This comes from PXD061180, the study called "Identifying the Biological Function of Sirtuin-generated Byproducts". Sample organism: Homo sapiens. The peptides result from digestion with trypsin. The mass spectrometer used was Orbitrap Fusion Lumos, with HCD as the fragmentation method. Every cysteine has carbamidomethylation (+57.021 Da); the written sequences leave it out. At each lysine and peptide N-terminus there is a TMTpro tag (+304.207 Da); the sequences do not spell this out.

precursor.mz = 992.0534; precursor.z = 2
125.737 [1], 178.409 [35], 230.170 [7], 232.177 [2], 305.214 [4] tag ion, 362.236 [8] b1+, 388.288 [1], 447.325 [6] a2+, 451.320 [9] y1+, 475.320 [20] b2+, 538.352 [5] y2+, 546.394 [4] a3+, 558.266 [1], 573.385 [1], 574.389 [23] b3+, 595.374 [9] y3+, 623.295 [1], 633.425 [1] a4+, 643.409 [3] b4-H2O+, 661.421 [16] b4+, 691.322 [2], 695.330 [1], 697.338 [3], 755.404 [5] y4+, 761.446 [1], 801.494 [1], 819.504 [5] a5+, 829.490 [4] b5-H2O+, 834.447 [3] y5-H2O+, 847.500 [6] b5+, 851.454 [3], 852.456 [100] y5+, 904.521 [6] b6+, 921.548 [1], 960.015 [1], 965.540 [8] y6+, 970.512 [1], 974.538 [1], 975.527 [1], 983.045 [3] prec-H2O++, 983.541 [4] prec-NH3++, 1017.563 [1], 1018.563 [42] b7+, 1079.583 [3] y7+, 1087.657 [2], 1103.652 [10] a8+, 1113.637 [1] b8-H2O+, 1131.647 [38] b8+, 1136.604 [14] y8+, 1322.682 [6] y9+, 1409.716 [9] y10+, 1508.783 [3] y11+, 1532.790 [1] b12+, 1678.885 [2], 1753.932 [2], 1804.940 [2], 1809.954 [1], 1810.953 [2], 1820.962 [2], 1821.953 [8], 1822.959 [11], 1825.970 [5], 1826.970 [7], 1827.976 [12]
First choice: GLVSWGNIPCGSK (0.99)
Bonds covered: 12 of 12
Protein: Kallikrein-6 (KLK6, Q92876)
Protein positions: 209-221
Neutral mass: 1982.092 Da